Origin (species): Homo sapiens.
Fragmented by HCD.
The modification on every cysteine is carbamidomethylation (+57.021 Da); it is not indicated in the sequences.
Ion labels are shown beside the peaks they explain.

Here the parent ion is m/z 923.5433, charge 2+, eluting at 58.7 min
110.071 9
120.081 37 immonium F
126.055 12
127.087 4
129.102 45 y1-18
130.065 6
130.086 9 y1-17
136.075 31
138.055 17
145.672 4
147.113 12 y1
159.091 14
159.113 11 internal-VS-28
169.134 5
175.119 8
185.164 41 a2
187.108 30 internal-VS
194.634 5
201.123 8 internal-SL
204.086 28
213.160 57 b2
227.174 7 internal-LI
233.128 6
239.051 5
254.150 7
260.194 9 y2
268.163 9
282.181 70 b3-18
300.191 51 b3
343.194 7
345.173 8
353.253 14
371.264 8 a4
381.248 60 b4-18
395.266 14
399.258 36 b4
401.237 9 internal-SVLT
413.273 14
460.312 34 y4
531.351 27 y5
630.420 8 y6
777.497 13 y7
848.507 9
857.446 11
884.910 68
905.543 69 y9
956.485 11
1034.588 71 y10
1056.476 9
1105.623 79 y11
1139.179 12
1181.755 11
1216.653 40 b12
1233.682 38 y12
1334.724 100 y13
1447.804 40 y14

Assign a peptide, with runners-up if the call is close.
{"LVSVLTQAEGAFVASLIK": "high"}

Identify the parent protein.
Lithostathine-1-alpha (REG1A, P05451), residues 72 to 89 (other genes whose proteins hold it: 1).

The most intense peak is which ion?
The ion observed at m/z 1334.724 is y13. It represents the last 13 residues (TQAEGAFVASLIK), charge 1+.

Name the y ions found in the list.
y1, y2, y4, y5, y6, y7, y9, y10, y11, y12, y13 and y14.

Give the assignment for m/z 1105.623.
m/z 1105.623 is assigned as y11, that is, the last 11 residues (AEGAFVASLIK), charge 1+.